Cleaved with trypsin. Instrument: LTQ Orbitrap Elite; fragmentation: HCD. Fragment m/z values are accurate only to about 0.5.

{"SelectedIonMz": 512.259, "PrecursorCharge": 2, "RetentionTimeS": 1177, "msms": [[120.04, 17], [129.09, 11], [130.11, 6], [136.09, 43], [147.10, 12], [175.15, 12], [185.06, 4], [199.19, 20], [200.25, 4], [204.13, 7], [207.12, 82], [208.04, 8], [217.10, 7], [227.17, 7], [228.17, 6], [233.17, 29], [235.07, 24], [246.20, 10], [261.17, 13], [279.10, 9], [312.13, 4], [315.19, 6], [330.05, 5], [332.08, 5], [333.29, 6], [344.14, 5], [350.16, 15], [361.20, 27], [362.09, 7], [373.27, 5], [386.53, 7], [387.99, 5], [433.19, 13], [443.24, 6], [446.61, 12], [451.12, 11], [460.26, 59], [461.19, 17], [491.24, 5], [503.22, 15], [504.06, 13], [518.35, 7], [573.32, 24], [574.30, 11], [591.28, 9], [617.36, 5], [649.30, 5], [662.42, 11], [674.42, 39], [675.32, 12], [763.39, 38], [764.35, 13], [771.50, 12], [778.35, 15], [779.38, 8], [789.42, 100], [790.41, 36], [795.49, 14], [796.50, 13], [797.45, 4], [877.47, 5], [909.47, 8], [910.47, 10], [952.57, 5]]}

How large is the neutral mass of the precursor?
1022.503 Da, found by subtracting 1.00728 from the m/z and multiplying the difference by 2.

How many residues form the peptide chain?
9 residues in total.

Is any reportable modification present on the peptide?
None.

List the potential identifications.
AYDTIVGER (secure)

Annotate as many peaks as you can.
175.15: y1, 361.20: y3, 460.26: y4, 573.32: y5, 674.42: y6, 789.42: y7, 952.57: y8, 235.07: b2, 350.16: b3, 451.12: b4, 344.14: y3-NH3, 443.24: y4-NH3, 217.10: b2-H2O, 332.08: b3-H2O, 433.19: b4-H2O, 207.12: a2, 503.22: parent-H2O²⁺, 136.09: Imm-Y, 362.09: y3 isotope, 461.19: y4 isotope, 574.30: y5 isotope, 675.32: y6 isotope, 790.41: y7 isotope

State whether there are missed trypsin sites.
No site was missed.

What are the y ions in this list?
y1, y3, y4, y5, y6, y7 and y8.